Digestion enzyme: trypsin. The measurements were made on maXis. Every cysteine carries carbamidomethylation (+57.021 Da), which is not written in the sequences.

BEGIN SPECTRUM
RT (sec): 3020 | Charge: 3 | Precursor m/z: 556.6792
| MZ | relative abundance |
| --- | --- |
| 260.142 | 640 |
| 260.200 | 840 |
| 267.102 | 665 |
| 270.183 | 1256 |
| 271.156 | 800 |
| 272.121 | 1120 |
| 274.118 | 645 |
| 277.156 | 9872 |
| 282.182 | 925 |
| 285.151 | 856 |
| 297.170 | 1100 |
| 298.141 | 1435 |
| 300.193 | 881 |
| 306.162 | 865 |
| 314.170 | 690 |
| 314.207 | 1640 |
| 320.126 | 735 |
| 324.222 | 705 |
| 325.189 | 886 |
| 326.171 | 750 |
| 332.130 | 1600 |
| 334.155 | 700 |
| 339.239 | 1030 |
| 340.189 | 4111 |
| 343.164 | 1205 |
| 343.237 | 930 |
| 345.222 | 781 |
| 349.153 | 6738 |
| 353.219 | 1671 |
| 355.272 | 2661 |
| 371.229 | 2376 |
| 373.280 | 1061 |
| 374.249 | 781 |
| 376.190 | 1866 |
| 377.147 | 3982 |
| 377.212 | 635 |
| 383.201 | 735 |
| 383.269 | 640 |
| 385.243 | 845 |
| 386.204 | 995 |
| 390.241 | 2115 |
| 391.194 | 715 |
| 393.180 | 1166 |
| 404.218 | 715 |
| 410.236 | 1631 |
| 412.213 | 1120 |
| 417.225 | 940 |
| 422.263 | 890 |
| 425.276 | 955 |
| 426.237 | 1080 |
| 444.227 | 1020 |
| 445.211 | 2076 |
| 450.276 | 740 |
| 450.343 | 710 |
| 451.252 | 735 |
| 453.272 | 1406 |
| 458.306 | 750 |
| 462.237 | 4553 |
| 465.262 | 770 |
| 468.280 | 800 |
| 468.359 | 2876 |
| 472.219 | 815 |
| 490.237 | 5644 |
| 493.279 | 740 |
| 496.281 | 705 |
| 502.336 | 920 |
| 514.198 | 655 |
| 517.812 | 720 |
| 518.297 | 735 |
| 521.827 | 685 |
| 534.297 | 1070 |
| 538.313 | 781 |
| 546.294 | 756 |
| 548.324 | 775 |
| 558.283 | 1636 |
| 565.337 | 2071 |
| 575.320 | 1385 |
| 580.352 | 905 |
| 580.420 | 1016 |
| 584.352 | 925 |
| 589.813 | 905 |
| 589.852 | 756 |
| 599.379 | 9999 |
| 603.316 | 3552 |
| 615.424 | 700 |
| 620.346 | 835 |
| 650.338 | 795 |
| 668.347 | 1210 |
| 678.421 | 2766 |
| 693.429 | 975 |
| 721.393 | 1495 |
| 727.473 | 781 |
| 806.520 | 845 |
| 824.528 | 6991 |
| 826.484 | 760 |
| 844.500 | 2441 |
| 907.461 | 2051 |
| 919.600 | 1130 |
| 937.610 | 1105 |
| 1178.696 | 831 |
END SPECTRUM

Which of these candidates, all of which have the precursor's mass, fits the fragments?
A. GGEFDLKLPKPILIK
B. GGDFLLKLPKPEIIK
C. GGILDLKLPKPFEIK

B

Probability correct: 0.99
Peak labels: 260.200: y2, 300.193: y5(2+), 320.126: internal GDF, 339.239: internal KLP, 340.189: internal PEI, 349.153: a4, 355.272: y3-H2O, 373.280: y3, 376.190: internal DFL, 377.147: b4, 453.272: internal PEII, 468.359: internal LLKL, 472.219: b5-H2O, 565.337: internal PKPEI, 575.320: a6, 599.379: y5, 603.316: b6, 678.421: internal PKPEII, 727.473: y6, 806.520: y7-H2O, 824.528: y7, 826.484: b8-H2O, 844.500: b8, 919.600: y8-H2O, 937.610: y8